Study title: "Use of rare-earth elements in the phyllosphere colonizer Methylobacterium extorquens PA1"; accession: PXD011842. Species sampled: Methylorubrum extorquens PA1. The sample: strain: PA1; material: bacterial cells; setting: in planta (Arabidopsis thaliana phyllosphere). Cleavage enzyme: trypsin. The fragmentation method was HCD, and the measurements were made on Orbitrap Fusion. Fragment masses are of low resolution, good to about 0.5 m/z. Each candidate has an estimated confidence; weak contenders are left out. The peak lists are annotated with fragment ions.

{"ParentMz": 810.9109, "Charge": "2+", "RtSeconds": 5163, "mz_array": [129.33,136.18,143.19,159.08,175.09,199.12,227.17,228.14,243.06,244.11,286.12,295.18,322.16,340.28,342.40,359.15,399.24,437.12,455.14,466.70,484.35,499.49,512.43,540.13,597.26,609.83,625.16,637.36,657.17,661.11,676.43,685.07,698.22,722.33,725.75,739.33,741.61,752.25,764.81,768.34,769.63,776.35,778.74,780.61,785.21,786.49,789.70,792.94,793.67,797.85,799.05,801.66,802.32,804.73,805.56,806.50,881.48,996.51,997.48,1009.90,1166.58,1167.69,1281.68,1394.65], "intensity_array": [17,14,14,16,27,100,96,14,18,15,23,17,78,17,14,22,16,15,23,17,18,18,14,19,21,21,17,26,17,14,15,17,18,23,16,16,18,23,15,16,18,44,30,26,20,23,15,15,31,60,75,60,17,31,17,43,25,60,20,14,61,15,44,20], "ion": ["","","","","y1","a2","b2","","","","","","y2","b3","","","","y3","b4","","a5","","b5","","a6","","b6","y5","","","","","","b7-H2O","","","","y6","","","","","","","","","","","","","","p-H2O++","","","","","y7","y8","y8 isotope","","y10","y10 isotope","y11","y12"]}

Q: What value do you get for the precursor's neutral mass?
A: Evaluating 2 × (m/z − 1.00728) gives 1619.807 Da.

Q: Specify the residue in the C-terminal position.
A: Arginine, i.e. R.

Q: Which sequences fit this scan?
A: LLLDGIDEDTVDFR (99%)

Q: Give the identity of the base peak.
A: The ion a2 gives the peak at m/z 199.12; it corresponds to the first 2 residues (LL), charge 1+, minus CO.